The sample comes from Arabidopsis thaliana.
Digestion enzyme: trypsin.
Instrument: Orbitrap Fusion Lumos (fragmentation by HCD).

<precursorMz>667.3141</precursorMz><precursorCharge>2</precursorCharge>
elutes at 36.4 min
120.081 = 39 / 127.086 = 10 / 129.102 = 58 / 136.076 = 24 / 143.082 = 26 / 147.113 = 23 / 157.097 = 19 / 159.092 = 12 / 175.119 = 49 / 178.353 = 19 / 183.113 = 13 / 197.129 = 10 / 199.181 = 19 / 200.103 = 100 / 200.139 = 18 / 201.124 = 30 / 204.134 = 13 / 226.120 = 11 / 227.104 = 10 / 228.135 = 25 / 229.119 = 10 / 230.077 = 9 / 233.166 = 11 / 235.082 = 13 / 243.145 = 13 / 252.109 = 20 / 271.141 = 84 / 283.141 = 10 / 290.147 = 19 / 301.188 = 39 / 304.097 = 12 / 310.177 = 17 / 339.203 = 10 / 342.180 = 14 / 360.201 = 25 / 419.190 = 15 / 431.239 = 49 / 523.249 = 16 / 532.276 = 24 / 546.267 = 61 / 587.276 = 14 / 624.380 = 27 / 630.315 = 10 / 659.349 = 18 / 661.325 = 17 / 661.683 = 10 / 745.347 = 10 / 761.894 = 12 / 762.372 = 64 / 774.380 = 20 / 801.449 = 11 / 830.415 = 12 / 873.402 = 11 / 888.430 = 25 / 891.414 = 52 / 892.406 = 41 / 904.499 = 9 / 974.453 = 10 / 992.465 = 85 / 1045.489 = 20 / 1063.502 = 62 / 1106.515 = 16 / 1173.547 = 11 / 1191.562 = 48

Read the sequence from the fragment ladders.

Precursor m/z = 667.3141, charge = 2+, neutral mass = 1332.614 Da.

Starting from water plus a proton (19.018), the y series reads from the C-terminus:
y1 175.119: +156.101 = R
y2 290.147: +115.028 = D
y3 419.190: +129.043 = E
y4 532.276: +113.086 = L/I
y5 661.325: +129.049 = E
y6 762.372: +101.047 = T
y7 891.414: +129.042 = E
y8 992.465: +101.051 = T
y9 1063.502: +71.037 = A
y(n) 1191.562: +128.060 = a gap that may be Q, or A + G (this step gives no order)
From the final y ion to the full peptide (MH+): 142.06 = perhaps A + A

We read the b series from the N-terminus, starting from a proton (1.007):
b(n) 143.082: +142.075 = perhaps A + A
b(n) 200.103: +57.021 = G
b(n) 271.141: +71.038 = A
b(n) 342.180: +71.039 = A

Together the steps give (142.075 Da)GAATETELEDR, with each open stretch written as its mass. Any L could be I.

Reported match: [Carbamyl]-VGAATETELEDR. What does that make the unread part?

142.075 = [Carbamyl]-V (calculated 142.074)
Calculated mass 1332.616 Da; observed 1332.614 Da.

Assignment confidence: 0.90
Annotated peaks:
  200.10 b2
  992.47 y8
  271.14 b3
  762.37 y6
  1063.50 y9
  891.41 y7
  175.12 y1
  1191.56 y11
  143.08 b1
  532.28 y4
  1045.49 y9-18
  290.15 y2
  661.33 y5
  523.25 y9-18^2
  419.19 y3
  587.28 y11-18^2
  342.18 b4
  243.15 a3
  873.40 y7-18
  1173.55 y11-18
  745.35 y6-17
  974.45 y8-18